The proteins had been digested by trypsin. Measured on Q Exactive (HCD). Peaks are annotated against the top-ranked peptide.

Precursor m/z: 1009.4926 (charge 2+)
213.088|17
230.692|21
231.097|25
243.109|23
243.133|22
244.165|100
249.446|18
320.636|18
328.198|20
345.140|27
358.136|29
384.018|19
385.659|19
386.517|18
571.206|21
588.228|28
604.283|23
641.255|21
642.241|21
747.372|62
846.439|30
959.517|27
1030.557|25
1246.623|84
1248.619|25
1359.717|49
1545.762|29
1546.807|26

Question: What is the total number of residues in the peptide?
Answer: 19 residues long.

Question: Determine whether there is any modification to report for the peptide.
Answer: Nope.

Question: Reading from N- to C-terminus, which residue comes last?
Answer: K, that is, lysine.

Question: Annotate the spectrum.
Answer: 244.165 -> y2, 747.372 -> y7, 846.439 -> y8, 959.517 -> y9, 1030.557 -> y10, 1246.623 -> y12, 1359.717 -> y13, 231.097 -> b2, 345.140 -> b3, 588.228 -> b5, 213.088 -> b2-18, 571.206 -> b5-17, 641.255 -> b6-18, 642.241 -> b6-17, 243.109 -> int(NQ), 358.136 -> int(NQD)

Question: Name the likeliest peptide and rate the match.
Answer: TENQDAIDTAIVGMLSDPK (99%)

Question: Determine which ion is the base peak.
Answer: m/z 244.165 is identified as y2, representing the last 2 residues (PK), charge 1+.

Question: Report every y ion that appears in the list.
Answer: y2, y7, y8, y9, y10, y12 and y13.

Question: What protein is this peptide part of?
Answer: Plasma membrane ATPase (LOC104240200, A0A1U7Y217, Nicotiana sylvestris), residues 372 to 390 (other genes whose proteins hold it: 1).

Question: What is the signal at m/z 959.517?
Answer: The ion y9 gives the peak at m/z 959.517; it corresponds to the last 9 residues (IVGMLSDPK), charge 1+.